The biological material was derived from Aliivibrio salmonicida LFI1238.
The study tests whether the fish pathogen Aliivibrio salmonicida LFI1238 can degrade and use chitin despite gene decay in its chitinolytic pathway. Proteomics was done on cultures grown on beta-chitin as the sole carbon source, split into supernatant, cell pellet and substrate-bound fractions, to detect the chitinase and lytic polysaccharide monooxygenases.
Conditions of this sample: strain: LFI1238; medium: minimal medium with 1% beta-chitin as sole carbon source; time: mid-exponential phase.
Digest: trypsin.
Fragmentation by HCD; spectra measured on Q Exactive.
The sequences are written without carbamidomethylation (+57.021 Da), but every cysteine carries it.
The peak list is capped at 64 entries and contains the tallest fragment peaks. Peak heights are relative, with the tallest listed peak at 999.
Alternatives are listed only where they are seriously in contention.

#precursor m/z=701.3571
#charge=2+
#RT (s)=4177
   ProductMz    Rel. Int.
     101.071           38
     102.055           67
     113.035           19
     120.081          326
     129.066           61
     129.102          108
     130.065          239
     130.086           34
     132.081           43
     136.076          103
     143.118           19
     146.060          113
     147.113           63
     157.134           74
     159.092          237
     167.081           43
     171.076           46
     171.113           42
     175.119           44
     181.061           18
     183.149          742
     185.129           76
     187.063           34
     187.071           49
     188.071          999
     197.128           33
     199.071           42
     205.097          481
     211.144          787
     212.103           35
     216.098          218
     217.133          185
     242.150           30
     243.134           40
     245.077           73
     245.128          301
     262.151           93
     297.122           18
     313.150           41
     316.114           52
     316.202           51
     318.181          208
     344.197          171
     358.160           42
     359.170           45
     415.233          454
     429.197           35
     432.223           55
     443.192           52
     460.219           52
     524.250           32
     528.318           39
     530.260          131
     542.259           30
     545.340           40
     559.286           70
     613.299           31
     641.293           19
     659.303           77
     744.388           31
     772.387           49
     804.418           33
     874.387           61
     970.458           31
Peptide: TNPFVADELPLW (firm, 99%)
PTMs: none | Calculated mass: 1400.6976 Da | Precursor mass error: +1.4 ppm | Explained intensity: 39% | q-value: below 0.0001 | From protein: Metallo-beta-lactamase (VSAL_I1782, B6EN56) | Residues whose order the peaks leave open: T1-N2, D7-E8
Fragment matches:
imm(E)	102.055
imm(F)	120.081
imm(W)	159.092
b2-17	199.071
y1	205.097
b2	216.098
b3	313.150
internal ADE	316.114
y2	318.181
internal PFV	344.197
internal DEL	358.160
internal NPF	359.170
y3	415.233
internal ADEL	429.197
a4	432.223
b4-17	443.192
b4	460.219
y4	528.318
internal PFVAD	530.260
b5-17	542.259
b5	559.286
b6-17	613.299
internal PFVADE	659.303
y6	772.387
b8	874.387
b9-17	970.458